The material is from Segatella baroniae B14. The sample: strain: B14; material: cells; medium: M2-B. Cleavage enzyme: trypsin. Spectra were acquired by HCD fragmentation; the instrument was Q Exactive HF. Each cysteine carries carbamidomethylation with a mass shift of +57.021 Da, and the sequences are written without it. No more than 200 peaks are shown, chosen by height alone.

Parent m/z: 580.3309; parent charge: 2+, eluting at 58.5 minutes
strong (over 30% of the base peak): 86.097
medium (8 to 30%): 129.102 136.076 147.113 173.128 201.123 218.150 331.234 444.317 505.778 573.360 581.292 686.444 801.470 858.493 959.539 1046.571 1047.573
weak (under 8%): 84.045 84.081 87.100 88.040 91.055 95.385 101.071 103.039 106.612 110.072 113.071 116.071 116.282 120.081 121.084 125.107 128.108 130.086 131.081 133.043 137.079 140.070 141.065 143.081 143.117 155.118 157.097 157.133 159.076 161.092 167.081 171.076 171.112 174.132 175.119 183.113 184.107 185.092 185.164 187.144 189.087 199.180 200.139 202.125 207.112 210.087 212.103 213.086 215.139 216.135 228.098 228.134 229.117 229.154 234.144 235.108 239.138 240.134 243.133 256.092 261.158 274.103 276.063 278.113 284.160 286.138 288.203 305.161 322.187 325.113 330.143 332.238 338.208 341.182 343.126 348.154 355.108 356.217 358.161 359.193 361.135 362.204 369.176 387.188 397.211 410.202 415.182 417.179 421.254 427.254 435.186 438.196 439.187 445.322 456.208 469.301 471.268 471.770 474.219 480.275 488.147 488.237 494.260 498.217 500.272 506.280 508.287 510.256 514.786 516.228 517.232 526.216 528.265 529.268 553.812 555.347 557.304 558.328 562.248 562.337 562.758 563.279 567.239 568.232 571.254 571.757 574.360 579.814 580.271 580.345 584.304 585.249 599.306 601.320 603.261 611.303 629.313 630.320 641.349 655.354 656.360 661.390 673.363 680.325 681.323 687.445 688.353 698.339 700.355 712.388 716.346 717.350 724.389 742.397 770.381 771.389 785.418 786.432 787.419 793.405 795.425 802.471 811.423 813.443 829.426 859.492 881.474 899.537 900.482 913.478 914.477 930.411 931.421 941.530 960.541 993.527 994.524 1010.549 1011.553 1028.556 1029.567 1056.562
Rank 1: ISTGDIEIIAK
Reliability: 0.99
Modified residues: none
Elemental formula: C51H90N12O18
Mass error: -2.0 ppm
Explained intensity: 62%
Protein match: Aspartate--tRNA ligase (aspS, D8DYU1)
Protein positions: 87-97
Species: Segatella baroniae
Peak assignments: 147.113 y1; 218.150 y2; 331.234 y3; 444.317 y4; 573.360 y5; 686.444 y6; 801.470 y7; 858.493 y8; 959.539 y9; 480.275 y9^2+; 1046.571 y10; 201.123 b2; 359.193 b4; 474.219 b5; 716.346 b7; 829.426 b8; 129.102 y1-18; 130.086 y1-17; 200.139 y2-18; 555.347 y5-18; 941.530 y9-18; 471.268 y9-18^2+; 1028.556 y10-18; 514.786 y10-18^2+; 183.113 b2-18; 284.160 b3-18; 341.182 b4-18; 456.208 b5-18; 698.339 b7-18; 811.423 b8-18; 173.128 a2; 688.353 a7; 131.081 int TG-28; 141.065 int TG-18; 159.076 int TG; 161.092 int ST-28; 171.076 int ST-18; 189.087 int ST; 215.139 int IE-28; 229.117 int DI; 243.133 int IE; 256.092 int TGD-18; 274.103 int TGD; 286.138 int GDI; 338.208 int IEI-18; 356.217 int IEI; 358.161 int DIE; 361.135 int STGD; 387.188 int TGDI; 415.182 int GDIE; 427.254 int EIIA; 469.301 int IEII; 84.045 imm E-18; 84.081 imm K-17; 86.097 imm L/I; 88.040 imm D; 87.100 imm L/I M+1; 174.132 a2 M+1; 202.125 b2 M+1; 332.238 y3 M+1; 445.322 y4 M+1; 471.770 y9-18^2+ M+1; 574.360 y5 M+1; 687.445 y6 M+1; 717.350 b7 M+1; 802.471 y7 M+1; 859.492 y8 M+1; 960.541 y9 M+1; 1029.567 y10-18 M+1; 1047.573 y10 M+1
Probable co-eluting peptide: QTCDFSVFR (2+), giving 175.119 y1; 322.187 y2; 421.254 y3; 508.287 y4; 655.354 y5; 770.381 y6; 930.411 y7